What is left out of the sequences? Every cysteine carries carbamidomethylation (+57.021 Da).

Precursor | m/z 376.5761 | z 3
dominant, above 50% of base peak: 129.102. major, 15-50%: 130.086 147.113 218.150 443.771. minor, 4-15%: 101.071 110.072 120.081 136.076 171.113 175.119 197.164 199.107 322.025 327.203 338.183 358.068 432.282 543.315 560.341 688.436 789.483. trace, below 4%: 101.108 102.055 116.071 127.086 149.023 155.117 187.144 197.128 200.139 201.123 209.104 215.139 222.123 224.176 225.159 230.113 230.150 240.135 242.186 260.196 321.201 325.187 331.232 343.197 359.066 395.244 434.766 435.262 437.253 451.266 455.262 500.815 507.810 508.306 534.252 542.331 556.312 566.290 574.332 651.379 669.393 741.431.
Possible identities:
* KLPTKQTIAK [0.99]
PTMs: none
Chemical formula: C51H94N14O14
Calculated monoisotopic mass: 1126.7074 Da
Precursor error: -0.8 ppm
Protein match: Heparan sulfate 2-O-sulfotransferase 1 (HS2ST1, Q7LGA3)
Residues: 294-303
Species: Homo sapiens
Stretches of unproven order: K1-L2
Explained peaks: imm. Q 101.071, a1 101.108, y1-H2O 129.102, y1-NH3 130.086, y1 147.113, y2-H2O 200.139, y2-NH3 201.123, y2 218.150, b2-H2O 224.176, b2-NH3 225.159, b2 242.186, internal QTI-H2O 325.187, internal PTK 327.203, y3 331.232, internal QTI 343.197, y7++ 395.244, y4 432.282, y8-H2O++ 434.766, y8-NH3++ 435.262, y8++ 443.771, internal PTKQ 455.262, y5-H2O 542.331, y5-NH3 543.315, internal PTKQT 556.312, y5 560.341, internal PTKQTI 669.393, y6 688.436, y7 789.483

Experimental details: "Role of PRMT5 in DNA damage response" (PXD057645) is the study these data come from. The material is from Homo sapiens. Proteolysis was carried out with trypsin. Mass spectrometer Orbitrap Exploris 240, fragmentation HCD.